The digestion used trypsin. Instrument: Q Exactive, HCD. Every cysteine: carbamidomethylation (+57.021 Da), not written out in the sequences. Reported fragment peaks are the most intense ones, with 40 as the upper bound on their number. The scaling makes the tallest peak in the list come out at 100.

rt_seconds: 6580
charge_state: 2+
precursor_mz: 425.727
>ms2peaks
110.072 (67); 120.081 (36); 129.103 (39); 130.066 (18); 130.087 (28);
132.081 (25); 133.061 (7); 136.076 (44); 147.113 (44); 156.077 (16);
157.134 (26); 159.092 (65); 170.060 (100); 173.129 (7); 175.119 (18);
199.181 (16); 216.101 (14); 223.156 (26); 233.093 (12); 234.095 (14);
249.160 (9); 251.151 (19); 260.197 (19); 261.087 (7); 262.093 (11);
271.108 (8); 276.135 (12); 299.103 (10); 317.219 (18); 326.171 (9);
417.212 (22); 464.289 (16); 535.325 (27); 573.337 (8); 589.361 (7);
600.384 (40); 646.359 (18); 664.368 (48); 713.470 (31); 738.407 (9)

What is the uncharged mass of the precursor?
Multiplying (m/z − 1.00728) by 2 gives a neutral mass of 849.439 Da.

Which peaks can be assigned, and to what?
120.081: Imm-F | 129.103: y1-H2O | 130.087: y1-NH3 | 147.113: y1 | 159.092: Imm-W | 260.197: y2 | 276.135: int AFG | 317.219: y3 | 417.212: precursor-NH3++ | 464.289: y4 | 535.325: y5 | 646.359: y6-H2O | 664.368: y6

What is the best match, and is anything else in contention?
WEAFGLK
Estimated confidence: 99%

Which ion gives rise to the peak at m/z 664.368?
The annotation at m/z 664.368 is y6, which stands for the last 6 residues (EAFGLK), charge 1+.

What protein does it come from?
Midasin (MDN1, A0A8V0XG49, Gallus gallus), residues 783 to 789.

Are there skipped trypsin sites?
None present.